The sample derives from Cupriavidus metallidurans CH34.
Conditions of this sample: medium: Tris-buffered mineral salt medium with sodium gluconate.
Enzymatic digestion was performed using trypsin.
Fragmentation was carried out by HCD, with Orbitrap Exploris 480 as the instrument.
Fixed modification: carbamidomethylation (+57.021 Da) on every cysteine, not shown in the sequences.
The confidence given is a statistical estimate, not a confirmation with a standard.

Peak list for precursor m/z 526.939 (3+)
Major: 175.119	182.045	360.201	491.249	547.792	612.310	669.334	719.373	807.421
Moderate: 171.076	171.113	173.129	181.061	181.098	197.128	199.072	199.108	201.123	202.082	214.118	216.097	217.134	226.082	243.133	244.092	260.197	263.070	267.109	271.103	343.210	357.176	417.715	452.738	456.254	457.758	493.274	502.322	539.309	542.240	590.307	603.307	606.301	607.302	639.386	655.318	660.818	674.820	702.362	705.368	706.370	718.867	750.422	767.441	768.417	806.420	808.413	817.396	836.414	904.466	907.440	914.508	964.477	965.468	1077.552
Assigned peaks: 175.119 is y1 +R, 343.210 is y3 +PA, 360.201 is y6^2 +YGR, 417.715 is y7^2 +D, 491.249 is y8^2 +F, 547.792 is y9^2 +L, 612.310 is y10^2 +E, 669.334 is y11^2 +N, 718.867 is y12^2 +V, 539.309 is y5-NH3, 702.362 is y6-NH3, 817.396 is y7-NH3, 1077.552 is y9-NH3, 603.307 is y10-H2O^2, 660.818 is y11-NH3^2, 171.113 is int AV, 214.118 is int VN, 216.097 is int NE-CO, 226.082 is int NE-H2O, 243.133 is int EL, 244.092 is int NE, 357.176 is int NEL, 719.373 is y12^2 isotope
Assignment: AAVNELFDYGRPAR, confident
Mods: none
Intensity explained: 52%
Cleavages seen: 9 of 13
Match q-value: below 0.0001
Source protein: Bifunctional protein: pyrimidine operon regulatory protein/uracil phosphoribosyltransferase (UPRTase) (pyrR, Q1LJR2)
Location: 107-120
Species: Cupriavidus metallidurans
Measured neutral mass: 1577.795 Da
Residues whose order the peaks leave open: Y9-R11, P12-A13